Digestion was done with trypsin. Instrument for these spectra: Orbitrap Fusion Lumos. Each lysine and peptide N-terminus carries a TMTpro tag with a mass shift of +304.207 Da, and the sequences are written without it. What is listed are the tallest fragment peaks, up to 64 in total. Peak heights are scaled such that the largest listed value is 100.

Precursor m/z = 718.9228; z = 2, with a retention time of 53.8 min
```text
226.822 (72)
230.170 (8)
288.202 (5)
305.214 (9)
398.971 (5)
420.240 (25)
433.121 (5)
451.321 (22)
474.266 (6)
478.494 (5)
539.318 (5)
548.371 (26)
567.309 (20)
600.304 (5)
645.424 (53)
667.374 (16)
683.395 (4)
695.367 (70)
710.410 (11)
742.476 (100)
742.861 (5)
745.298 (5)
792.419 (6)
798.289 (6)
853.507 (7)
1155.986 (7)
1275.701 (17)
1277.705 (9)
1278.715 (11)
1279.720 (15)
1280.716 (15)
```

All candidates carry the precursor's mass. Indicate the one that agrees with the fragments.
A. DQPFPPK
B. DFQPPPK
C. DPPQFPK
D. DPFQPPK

DFQPPPK, labeled B. Totals of matched b and y ions: 5 for A, 8 for B, 3 for C and 5 for D.

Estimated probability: 0.99
Annotated peaks:
- y(1)+, 451.32
- y(2)+, 548.37
- y(3)+, 645.42
- y(4)+, 742.48
- b(1)+, 420.24
- b(2)+, 567.31
- b(3)+, 695.37
- b(4)+, 792.42
- y(5)-NH3+, 853.51
- a(2)+, 539.32
- a(3)+, 667.37
- p-NH3++, 710.41
- cleaved tag, 305.21